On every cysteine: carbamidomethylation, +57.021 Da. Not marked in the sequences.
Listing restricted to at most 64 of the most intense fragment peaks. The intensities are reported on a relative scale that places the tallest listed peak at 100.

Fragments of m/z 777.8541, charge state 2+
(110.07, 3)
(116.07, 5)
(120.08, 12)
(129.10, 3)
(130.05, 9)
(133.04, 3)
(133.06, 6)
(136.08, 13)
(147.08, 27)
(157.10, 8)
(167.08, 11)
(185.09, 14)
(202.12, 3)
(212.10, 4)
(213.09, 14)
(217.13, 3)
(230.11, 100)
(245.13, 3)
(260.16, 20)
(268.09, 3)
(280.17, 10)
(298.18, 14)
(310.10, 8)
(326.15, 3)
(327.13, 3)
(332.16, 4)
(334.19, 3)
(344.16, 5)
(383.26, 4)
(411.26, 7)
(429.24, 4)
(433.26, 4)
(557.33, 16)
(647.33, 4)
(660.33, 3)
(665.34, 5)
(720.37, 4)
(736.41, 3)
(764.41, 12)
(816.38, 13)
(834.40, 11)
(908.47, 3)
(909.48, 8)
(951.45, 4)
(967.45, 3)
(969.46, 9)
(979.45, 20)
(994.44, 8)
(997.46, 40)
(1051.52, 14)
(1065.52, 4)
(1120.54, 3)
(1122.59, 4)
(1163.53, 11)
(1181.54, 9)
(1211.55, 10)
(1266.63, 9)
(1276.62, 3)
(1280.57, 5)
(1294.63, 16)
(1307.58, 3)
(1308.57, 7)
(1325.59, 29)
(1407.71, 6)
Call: SPFPVHVSEACNPN [99%]
Mods: only the fixed ones
Elemental formula: C67H99N19O22S
Calculated mass: 1553.6933 Da
Explained intensity: 46%
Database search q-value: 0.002
From protein: Filamin-C (FLNC, Q14315)
Residues: 462-475
Species: Homo sapiens
Measured neutral mass: 1553.694 Da
Termini: one end was not made by the enzyme
Order taken from the database: S1-P2, P4-H6, S8-A10
Fragment annotation:
230.11: y2
1325.59: b12
185.09: b2
1051.52: b10
213.09: y2-NH3
120.08: imm. F
764.41: b7
167.08: b2-H2O
1211.55: b11
157.10: a2
1308.57: b12-NH3
133.06: y1
665.34: b6
344.16: y3
212.10: y2-H2O
433.26: int(PVHV)
332.16: b3
647.33: b6-H2O
327.13: y3-NH3
133.04: imm. C(cam)
245.13: int(PF)
1307.58: b12-H2O
217.13: int(PF-CO)
110.07: imm. H
736.41: a7
326.15: y3-H2O
334.19: int(PVH)

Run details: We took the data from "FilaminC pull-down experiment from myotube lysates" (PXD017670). Species listed for the study: Homo sapiens and Mus musculus. Sample details: strain: C2 myotubes; material: myotube lysate pull-down eluate (gel band). Cleaved with trypsin. Run on Q Exactive. Where isotope peaks gave a fragment's charge, it was converted to its singly charged m/z.